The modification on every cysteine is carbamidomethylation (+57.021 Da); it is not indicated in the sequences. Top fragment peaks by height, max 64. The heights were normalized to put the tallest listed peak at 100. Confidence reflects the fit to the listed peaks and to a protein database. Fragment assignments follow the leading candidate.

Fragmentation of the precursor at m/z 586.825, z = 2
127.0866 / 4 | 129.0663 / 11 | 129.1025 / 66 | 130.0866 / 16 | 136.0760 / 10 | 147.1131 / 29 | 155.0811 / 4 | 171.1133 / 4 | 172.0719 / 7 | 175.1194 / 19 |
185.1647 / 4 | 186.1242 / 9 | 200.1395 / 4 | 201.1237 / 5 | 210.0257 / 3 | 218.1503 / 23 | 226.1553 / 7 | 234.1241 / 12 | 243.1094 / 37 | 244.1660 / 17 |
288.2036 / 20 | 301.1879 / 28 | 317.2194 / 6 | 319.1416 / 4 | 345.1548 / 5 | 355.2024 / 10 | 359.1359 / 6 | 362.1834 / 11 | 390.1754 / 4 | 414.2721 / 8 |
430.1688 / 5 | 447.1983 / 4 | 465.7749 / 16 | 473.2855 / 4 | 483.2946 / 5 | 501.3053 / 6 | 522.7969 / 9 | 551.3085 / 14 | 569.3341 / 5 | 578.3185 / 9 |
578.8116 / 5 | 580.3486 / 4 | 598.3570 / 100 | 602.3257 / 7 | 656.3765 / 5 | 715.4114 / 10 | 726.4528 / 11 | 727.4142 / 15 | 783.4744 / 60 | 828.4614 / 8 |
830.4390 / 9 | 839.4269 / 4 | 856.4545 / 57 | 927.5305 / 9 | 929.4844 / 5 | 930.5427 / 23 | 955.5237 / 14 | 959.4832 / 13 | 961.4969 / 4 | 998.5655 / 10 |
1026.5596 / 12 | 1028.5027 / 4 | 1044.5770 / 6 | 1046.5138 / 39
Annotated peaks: internal GP-CO 127.0866 | b2 129.0663 | y1-H2O 129.1025 | y1-NH3 130.0866 | y1 147.1131 | internal GP 155.0811 | internal IG 171.1133 | internal GN 172.0719 | internal GK 186.1242 | internal SI 201.1237 | y2-H2O 226.1553 | b3 243.1094 | y2 244.1660 | y3 301.1879 | internal GNF 319.1416 | a4 362.1834 | b4 390.1754 | y4 414.2721 | b5-NH3 430.1688 | b5 447.1983 | y9²⁺ 465.7749 | y5-H2O 483.2946 | y5 501.3053 | y10²⁺ 522.7969 | y11²⁺ 551.3085 | parent-NH3²⁺ 578.3185 | y6-H2O 580.3486 | y6 598.3570 | y7 726.4528 | y8 783.4744 | b10 929.4844 | y9 930.5427 | y10 1044.5770
Candidates:
- AGNFGKPSIGPK 99%
Modified residues: none | Chemical formula: C53H85N15O15 | Monoisotopic mass: 1171.6350 Da | Cleavages seen: 11 of 11 | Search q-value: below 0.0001
Looks chimeric with: RAELVSAEVAK [z=2] - y2 218.1503 | y3 317.2194 | b6 656.3765 | b7 727.4142 | b8 856.4545 | b9 955.5237 | b10 1026.5596

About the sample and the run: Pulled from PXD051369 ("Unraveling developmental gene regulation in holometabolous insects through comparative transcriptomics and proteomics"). Sample organism: Bombyx mori. Protease for the digest: trypsin. Instrument used: Orbitrap Exploris 480. Fragmentation used: HCD.